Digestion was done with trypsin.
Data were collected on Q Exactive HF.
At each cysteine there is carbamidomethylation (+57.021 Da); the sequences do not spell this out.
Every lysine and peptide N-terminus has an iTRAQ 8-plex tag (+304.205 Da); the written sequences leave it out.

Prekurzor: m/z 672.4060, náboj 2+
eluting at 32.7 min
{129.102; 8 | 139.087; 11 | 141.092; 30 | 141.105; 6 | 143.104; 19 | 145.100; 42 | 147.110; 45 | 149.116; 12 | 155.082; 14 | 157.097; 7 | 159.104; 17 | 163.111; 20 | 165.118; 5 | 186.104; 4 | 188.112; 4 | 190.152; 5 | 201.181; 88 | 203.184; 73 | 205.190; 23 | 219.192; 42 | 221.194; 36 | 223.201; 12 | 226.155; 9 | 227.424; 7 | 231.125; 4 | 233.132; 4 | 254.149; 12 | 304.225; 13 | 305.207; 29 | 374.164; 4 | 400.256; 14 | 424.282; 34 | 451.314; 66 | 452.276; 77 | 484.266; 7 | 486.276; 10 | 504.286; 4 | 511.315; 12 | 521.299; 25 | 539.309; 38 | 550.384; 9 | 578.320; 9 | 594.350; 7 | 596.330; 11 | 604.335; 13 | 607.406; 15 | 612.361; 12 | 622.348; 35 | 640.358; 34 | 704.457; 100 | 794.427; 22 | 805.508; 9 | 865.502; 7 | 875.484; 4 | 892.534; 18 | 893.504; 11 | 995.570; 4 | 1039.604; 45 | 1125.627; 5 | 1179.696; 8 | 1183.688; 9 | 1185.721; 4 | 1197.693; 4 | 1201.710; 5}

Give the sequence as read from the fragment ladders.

Given a precursor m/z of 672.4060 and a charge of 2+, the neutral mass equals 1342.797 Da.

In the y series, reading runs from the C-terminus and begins at water plus a proton (19.018):
y1 451.314: +432.296 = K(+304.21)
y2 550.384: +99.070 = V
y3 607.406: +57.022 = G
y4 704.457: +97.051 = P
y5 805.508: +101.051 = T
y6 892.534: +87.026 = S
Remainder from the last y ion to MH+: 451.27 = F with the terminal +304.21

b-ion series, N-terminus onward, starting at 1.007 (a proton):
b1 452.276: +451.269 = F with the terminal +304.21
b2 539.309: +87.033 = S
b3 640.358: +101.049 = T
b5 794.427: +154.069 = perhaps G + P (order unknown)
b6 893.504: +99.077 = V
The whole peptide (MH+ - H2O) lies 432.29 above the last b ion, matching K(+304.21)

The peptide comes out as FSTPGVK, calculated mass 1342.807 Da.

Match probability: 99%
Peaks accounted for:
y(4) 704.457
b(1) 452.276
y(1) 451.314
b(2) 539.309
b(3)-H2O 622.348
b(3) 640.358
a(1) 424.282
b(2)-H2O 521.299
b(5) 794.427
y(6) 892.534
y(3) 607.406
int. PG 155.082
a(2) 511.315
int. PGV 254.149
a(3) 612.361
b(6) 893.504
y(2) 550.384
y(5) 805.508
int. GV-CO 129.102
a(6) 865.502
int. GV 157.097
b(6)-H2O 875.484